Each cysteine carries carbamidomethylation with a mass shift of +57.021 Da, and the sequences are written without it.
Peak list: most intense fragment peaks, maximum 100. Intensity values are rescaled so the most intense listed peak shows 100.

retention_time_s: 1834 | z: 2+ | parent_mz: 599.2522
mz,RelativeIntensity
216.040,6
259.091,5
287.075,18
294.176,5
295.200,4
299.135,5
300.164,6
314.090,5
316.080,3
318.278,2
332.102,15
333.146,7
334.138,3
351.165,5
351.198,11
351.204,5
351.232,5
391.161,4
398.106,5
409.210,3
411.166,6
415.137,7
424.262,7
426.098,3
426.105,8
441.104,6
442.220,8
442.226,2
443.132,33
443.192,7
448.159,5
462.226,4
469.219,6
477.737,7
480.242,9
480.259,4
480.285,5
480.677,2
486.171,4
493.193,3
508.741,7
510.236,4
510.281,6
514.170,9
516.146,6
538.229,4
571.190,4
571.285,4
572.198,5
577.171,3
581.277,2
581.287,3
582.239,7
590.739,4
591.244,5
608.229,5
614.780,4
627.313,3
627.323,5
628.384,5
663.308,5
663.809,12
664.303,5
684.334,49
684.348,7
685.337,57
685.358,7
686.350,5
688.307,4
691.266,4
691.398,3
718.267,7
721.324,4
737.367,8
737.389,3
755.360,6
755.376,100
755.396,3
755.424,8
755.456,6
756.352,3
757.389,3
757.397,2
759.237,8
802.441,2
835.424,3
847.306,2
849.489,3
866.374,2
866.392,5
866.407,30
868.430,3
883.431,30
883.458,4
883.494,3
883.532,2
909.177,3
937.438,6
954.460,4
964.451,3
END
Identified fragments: a_1 at 216.040, a_2 at 287.075, y_2 at 294.176, int GFE at 334.138, y_3 at 351.204, int GFEG at 391.161, a_3 at 415.137, b_3-NH3 at 426.105, y_8++ at 442.220, b_3 at 443.132, y_4-H2O at 462.226, y_9-NH3++ at 469.219, y_9++ at 477.737, y_4 at 480.242, a_4 at 486.171, b_4 at 514.170, b_5 at 571.190, prec-NH3++ at 590.739, prec-NH3++ iso1 at 591.244, y_5 at 627.313, y_6 at 684.334, b_6 at 718.267, y_7-H2O at 737.367, y_7 at 755.376, b_7 at 847.306, y_8-NH3 at 866.407, y_8 at 883.431, y_9-NH3 at 937.438, y_9 at 954.460
Potential peptides:
1. Y[Phospho]AQAGFEGFK [confident]
Formula: C53H73N12O18P
Theoretical neutral mass: 1196.4903 Da
Precursor mass error: -0.4 ppm
Matched intensity: 50%
Bonds covered: 8 of 9
Stretches of unproven order: F9-K10

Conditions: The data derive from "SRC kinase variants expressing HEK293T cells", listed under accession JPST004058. The material is from Homo sapiens. Experimental condition: strain: HEK293T; material: cell lysate; extract: TiO2 phosphopeptide enrichment. The digest was prepared with trypsin.